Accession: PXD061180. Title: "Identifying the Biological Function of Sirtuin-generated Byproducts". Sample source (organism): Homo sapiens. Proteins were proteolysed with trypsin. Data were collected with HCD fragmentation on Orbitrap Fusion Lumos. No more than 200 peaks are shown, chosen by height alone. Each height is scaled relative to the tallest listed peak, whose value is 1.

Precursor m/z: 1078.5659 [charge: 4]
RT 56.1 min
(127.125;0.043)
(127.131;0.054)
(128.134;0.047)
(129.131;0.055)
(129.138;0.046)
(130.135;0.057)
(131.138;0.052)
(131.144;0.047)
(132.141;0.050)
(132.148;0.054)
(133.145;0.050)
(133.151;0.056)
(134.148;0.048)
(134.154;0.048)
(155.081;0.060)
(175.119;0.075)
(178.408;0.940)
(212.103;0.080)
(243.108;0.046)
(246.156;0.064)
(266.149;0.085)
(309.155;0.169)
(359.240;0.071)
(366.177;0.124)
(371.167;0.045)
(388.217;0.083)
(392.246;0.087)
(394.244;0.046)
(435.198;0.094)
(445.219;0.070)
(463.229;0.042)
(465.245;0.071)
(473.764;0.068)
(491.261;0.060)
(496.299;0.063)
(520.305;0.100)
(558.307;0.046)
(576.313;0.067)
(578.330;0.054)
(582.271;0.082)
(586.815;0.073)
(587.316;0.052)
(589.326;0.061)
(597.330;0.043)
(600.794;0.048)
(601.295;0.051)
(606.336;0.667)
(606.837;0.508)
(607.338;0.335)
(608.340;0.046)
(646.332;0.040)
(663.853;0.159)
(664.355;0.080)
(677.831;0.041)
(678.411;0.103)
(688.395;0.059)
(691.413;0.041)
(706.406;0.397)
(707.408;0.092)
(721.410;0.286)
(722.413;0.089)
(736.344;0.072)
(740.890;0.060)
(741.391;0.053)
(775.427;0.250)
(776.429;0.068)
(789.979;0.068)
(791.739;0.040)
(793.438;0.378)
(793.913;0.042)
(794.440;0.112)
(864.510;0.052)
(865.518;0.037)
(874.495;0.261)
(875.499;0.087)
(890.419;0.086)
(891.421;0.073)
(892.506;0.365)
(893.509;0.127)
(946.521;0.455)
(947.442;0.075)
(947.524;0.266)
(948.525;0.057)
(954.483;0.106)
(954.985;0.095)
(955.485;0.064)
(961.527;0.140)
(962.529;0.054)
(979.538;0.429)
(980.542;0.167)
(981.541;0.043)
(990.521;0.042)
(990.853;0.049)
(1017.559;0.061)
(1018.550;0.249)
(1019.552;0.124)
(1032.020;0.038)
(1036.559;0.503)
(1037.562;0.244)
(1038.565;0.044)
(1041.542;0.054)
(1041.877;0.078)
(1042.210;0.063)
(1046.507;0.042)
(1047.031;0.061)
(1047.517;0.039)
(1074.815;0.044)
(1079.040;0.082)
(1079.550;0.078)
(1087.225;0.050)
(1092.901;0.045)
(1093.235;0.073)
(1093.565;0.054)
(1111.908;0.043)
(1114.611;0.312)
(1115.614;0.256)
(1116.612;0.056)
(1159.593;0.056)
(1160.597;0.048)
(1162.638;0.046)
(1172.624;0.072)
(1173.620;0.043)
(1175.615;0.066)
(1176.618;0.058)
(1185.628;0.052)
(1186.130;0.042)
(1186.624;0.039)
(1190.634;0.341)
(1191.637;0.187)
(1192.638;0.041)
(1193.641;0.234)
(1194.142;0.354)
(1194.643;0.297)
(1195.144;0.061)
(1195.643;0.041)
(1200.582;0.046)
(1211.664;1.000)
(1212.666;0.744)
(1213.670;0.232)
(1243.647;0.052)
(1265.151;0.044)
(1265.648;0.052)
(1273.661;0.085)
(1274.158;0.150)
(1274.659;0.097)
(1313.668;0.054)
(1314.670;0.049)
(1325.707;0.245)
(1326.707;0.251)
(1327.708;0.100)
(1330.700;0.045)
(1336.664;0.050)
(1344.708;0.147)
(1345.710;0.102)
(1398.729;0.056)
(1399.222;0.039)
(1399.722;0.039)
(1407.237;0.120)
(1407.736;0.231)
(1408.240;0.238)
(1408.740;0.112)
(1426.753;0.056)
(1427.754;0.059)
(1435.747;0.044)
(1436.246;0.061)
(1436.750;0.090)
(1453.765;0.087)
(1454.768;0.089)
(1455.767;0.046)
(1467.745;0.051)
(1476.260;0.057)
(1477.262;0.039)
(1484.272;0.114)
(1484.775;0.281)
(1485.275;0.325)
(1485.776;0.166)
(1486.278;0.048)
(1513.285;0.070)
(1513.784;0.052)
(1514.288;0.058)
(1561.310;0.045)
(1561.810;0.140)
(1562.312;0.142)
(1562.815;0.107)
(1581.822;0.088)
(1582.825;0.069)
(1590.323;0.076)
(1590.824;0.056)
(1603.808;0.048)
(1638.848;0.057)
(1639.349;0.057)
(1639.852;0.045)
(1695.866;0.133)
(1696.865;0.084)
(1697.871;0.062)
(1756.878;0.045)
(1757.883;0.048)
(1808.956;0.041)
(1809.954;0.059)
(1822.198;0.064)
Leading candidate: [TMTpro]-SQSVSVSGPGPGPGPGLC[Carbamidomethyl]PGPNVLLNQQNPPAPQPQHLAR - 0.99
Precursor error: +1.0 ppm
Share of listed intensity explained: 76%
Cleavages seen: 28 of 39
Order not fixed by the main ion series: S3-V4, P9-G10, P11-G12, P15-L17, P19-V23, P33-Q34, P35-Q36
Marked peaks: 1211.664 -> y11, 1212.666 -> y11 iso1, 606.336 -> y11^2, 606.837 -> y11^2 iso1, 1036.559 -> b8, 946.521 -> y8, 979.538 -> b7, 706.406 -> b4, 793.438 -> b5, 892.506 -> b6, 1194.142 -> y22^2 iso1, 1190.634 -> b10, 607.338 -> y11^2 iso2, 1485.275 -> y28^2 iso2, 1114.611 -> y10, 1194.643 -> y22^2 iso2, 721.410 -> y6, 1484.775 -> y28^2 iso1, 947.524 -> y8 iso1, 874.495 -> b6-18, 1115.614 -> y10 iso1, 1326.707 -> b12-18, 775.427 -> b5-18, 1018.550 -> b8-18, 1325.707 -> y12, 1037.562 -> b8 iso1, 1408.240 -> y26^2 iso2, 1193.641 -> y22^2, 1213.670 -> y11 iso2, 1407.736 -> y26^2 iso1, 1191.637 -> b10 iso1, 309.155 -> int(NPP), 980.542 -> b7 iso1, 1485.776 -> y28^2 iso3, 1274.158 -> y23^2 iso1, 1344.708 -> b12, 1562.312 -> y30^2 iso2, 961.527 -> y17^2, 1561.810 -> y30^2 iso1, 1695.866 -> y15, 893.509 -> b6 iso1, 1019.552 -> b8-18 iso1, 366.177 -> int(PGPN), 1407.237 -> y26^2, 1484.272 -> y28^2, 794.440 -> b5 iso1, 1408.740 -> y26^2 iso3, 1562.815 -> y30^2 iso3, 678.411 -> a4, 1345.710 -> b12 iso1, 1327.708 -> b12-18 iso1, 520.305 -> b2, 1274.659 -> y23^2 iso2, 707.408 -> b4 iso1, 1436.750 -> y27^2 iso2, 722.413 -> y6 iso1, 1454.768 -> y13 iso1, 1581.822 -> y14, 875.499 -> b6-18 iso1, 1453.765 -> y13, 392.246 -> b1, 266.149 -> int(PPA), 1273.661 -> y23^2, 1696.865 -> y15 iso1, 582.271 -> int(PGPGLC[Carbamidomethyl]), 212.103 -> int(PN), 175.119 -> y1, 1172.624 -> b10-18, 465.245 -> int(PGPNV), 359.240 -> y3, 1582.825 -> y14 iso1, 473.764 -> y8^2, 776.429 -> b5-18 iso1, 246.156 -> y2, 496.299 -> y4, 1697.871 -> y15 iso2, 1017.559 -> y9, 1195.144 -> y22^2 iso3, 1436.246 -> y27^2 iso1, 589.326 -> b3-18, 155.081 -> int(GP), 491.261 -> int(PPAPQ), 1809.954 -> y16 iso1, 688.395 -> b4-18, 130.135 -> reporter, 948.525 -> y8 iso2, 1116.612 -> y10 iso2, 1398.729 -> y26-17^2, 133.151 -> reporter, 129.131 -> reporter, 132.148 -> reporter, 578.330 -> int(PGPNVL), 127.131 -> reporter, 131.138 -> reporter, 864.510 -> a6, 1265.648 -> y23-17^2 iso1, 133.145 -> reporter, 132.141 -> reporter, 134.154 -> reporter, 134.148 -> reporter, 128.134 -> reporter, 131.144 -> reporter, 1162.638 -> a10, 129.138 -> reporter, 1455.767 -> y13 iso2, 243.108 -> int(NQ), 1561.310 -> y30^2, 371.167 -> int(NQQ), 1038.565 -> b8 iso2, 1435.747 -> y27^2, 1265.151 -> y23-17^2, 1173.620 -> b10-18 iso1, 127.125 -> reporter, 981.541 -> b7 iso2, 463.229 -> int(PGPGPG), 1192.638 -> b10 iso2, 1808.956 -> y16, 1399.722 -> y26-17^2 iso2, 1399.222 -> y26-17^2 iso1, 865.518 -> a6 iso1